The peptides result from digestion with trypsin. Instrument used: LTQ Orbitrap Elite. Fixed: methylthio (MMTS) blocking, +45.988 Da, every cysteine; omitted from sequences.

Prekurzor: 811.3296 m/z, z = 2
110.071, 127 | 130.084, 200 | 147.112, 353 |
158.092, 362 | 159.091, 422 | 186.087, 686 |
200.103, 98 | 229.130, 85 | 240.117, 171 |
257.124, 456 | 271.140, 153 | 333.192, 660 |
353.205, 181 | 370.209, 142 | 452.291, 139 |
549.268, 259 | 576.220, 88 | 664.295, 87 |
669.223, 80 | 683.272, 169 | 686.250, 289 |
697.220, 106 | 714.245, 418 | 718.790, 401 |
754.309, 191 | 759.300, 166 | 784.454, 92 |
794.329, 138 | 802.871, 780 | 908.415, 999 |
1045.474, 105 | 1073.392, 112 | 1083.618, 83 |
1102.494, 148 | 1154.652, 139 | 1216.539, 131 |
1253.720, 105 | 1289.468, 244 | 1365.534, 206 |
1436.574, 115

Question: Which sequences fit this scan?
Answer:
- NAACNGHPFDSEWK 99%

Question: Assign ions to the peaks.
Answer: {"110.071": "imm(H)", "130.084": "y1-NH3", "147.112": "y1", "158.092": "a2", "159.091": "imm(W)", "186.087": "b2", "229.130": "a3", "257.124": "b3", "333.192": "y2", "549.268": "y4", "664.295": "y5", "683.272": "y11^2", "686.250": "a7", "697.220": "b7-NH3", "714.245": "b7", "718.790": "y12^2", "754.309": "y13^2", "794.329": "y6-NH3", "908.415": "y7", "1045.474": "y8", "1073.392": "b10", "1102.494": "y9", "1216.539": "y10", "1289.468": "b12", "1365.534": "y11", "1436.574": "y12"}

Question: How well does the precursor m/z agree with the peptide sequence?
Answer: The calculated m/z equals 811.3297; accordingly, the error equals -0.2 ppm.

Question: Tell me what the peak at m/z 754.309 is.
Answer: The m/z 754.309 peak is y13^2, meaning the last 13 residues (AACNGHPFDSEWK), charge 2+.

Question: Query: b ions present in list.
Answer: b2, b3, b7, b10 and b12.

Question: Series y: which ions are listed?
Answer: y1, y2, y4, y5, y7, y8, y9, y10, y11, y12 and y13.